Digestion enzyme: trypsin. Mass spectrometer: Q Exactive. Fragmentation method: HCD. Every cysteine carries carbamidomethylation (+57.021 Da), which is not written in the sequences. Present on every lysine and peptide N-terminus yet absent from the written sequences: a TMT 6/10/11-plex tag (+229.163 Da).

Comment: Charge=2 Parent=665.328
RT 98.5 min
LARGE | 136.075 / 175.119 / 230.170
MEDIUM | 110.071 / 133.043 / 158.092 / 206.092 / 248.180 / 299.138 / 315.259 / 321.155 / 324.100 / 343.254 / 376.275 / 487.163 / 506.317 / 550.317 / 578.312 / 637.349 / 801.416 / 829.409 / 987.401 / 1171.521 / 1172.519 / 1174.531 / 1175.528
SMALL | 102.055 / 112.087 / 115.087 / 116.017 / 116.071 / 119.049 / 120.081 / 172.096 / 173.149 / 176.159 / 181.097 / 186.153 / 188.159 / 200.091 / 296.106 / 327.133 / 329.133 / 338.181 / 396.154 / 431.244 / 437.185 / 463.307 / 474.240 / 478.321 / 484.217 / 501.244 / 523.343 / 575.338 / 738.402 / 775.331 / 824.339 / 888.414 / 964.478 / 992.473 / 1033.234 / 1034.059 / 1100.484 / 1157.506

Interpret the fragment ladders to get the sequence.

Charge 2+ and m/z 665.328 put the neutral mass of the precursor at 1328.641 Da.

Starting from water plus a proton (19.018), the y series reads from the C-terminus:
y1 175.119: +156.101 = R
y2 338.181: +163.062 = Y
y3 501.244: +163.063 = Y
y5 824.339: +323.095 = perhaps C(+57.02) + Y (order unknown)
y6 987.401: +163.062 = Y
From the last y ion to the intact peptide (MH+): 342.25 = L/I with the terminal +229.16

b series, N-terminal end first, starting from the mass of a proton (1.007):
b1 343.254: +342.247 = L/I with the terminal +229.16
b2 506.317: +163.063 = Y
b4 829.409: +323.092 = perhaps C(+57.02) + Y (order unknown)
b5 992.473: +163.064 = Y
Remainder from the last b ion to MH+ minus water: 319.17 = perhaps R + Y (order unknown)

So far the sequence reads LY[323.092]YYR, with masses in place of the unread parts. L stands for leucine or isoleucine, which have the same mass.

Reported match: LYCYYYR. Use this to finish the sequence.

C(+57.02)Y weighs 323.094, for the gap of 323.092.
The whole peptide comes to 1328.643 Da, against 1328.641 measured.

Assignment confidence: 95%
Marked peaks: 175.12 = y1; 338.18 = y2; 501.24 = y3; 824.34 = y5; 987.40 = y6; 343.25 = b1; 506.32 = b2; 829.41 = b4; 992.47 = b5; 158.09 = y1-NH3; 321.16 = y2-NH3; 484.22 = y3-NH3; 315.26 = a1; 478.32 = a2; 801.42 = a4; 964.48 = a5; 296.11 = internal YC-CO; 299.14 = internal YY-CO; 324.10 = internal YC; 327.13 = internal YY; 487.16 = internal YCY; 112.09 = Imm-R-NH3; 133.04 = Imm-C(cam); 136.08 = Imm-Y; 230.17 = tag ion